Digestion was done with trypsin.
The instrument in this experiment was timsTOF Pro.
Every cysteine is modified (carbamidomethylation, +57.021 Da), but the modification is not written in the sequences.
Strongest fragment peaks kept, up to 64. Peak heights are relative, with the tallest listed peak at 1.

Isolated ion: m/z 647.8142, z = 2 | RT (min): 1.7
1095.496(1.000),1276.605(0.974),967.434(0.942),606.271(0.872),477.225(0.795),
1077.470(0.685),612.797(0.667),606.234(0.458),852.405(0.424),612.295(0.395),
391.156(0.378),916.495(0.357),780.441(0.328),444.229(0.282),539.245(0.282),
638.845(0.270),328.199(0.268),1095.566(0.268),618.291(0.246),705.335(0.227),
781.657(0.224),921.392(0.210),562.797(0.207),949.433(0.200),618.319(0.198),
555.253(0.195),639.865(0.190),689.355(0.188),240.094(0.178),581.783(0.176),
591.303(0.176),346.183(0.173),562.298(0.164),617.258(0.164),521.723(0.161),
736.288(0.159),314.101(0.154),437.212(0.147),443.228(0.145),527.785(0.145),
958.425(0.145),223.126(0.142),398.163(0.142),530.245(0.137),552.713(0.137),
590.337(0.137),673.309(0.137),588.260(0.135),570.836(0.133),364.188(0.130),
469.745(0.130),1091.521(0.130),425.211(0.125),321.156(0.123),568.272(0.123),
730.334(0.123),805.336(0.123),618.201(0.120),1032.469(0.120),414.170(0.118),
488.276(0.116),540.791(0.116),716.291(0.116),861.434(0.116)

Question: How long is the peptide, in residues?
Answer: The peptide has 11 residues.

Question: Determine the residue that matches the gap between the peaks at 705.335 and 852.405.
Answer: A residue mass of 147.068, that of phenylalanine (F), matches the observed gap of 147.070.

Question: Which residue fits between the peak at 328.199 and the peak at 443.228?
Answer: The gap is 115.029, which matches aspartate (D), residue mass 115.027.

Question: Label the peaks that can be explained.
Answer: 477.225 y4, 606.271 y5 +E, 705.335 y6 +V, 852.405 y7 +F, 967.434 y8 +D, 1095.496 y9 +Q, 612.295 y10(2+) +K, 328.199 b3 +AKQ, 443.228 b4 +D, 689.355 b6 +FV, 588.260 y5-18, 949.433 y8-18, 1077.470 y9-18, 539.245 y9-18(2+), 425.211 b4-18

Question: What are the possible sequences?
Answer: AKQDFVEDSQK
How sure: almost certain
Runners-up: none

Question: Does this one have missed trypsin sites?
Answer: Missed cleavage count: 1; located after K2.

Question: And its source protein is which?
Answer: Alpha-2-antiplasmin-like (LOC113114888, A0A6P6QZ73, Carassius auratus), residues 197 to 207 (not unique: other genes encoding it, 2).

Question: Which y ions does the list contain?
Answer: y4, y5, y6, y7, y8, y9 and y10.

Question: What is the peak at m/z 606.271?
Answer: The identity of the m/z 606.271 peak is y5: the last 5 residues (EDSQK), charge 1+.